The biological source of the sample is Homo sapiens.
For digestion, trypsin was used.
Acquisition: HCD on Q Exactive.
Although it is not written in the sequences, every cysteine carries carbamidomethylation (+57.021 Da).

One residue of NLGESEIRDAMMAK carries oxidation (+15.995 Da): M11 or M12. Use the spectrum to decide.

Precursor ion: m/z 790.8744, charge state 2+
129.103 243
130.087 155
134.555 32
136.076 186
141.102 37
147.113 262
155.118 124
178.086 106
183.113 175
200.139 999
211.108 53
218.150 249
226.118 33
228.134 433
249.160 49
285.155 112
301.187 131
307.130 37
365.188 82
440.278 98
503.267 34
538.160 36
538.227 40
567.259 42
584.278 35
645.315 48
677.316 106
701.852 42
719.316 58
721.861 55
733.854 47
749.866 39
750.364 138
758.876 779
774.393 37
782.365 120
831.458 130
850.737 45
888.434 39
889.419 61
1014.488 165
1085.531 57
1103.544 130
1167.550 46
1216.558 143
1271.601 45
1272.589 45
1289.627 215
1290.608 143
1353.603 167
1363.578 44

So it is M12: NLGESEIRDAMM(ox)AK. The observation of y_3 at 365.188 and b_11 at 1216.558 is consistent with M12 and inconsistent with M11.

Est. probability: 95%
Marked peaks: 129.103 y_1-H2O, 130.087 y_1-NH3, 147.113 y_1, 200.139 a_2, 211.108 b_2-NH3, 218.150 y_2, 228.134 b_2, 285.155 b_3, 301.187 y_3-CH4SO, 365.188 y_3, 503.267 y_5-CH4SO, 567.259 y_5, 584.278 y_10++, 645.315 y_12-CH4SO++, 677.316 y_12++, 701.852 y_13-CH4SO++, 733.854 y_13++, 758.876 parent-CH4SO++, 774.393 y_7-CH4SO, 782.365 parent-NH3++, 1014.488 b_9, 1085.531 b_10, 1167.550 y_10, 1216.558 b_11, 1353.603 y_12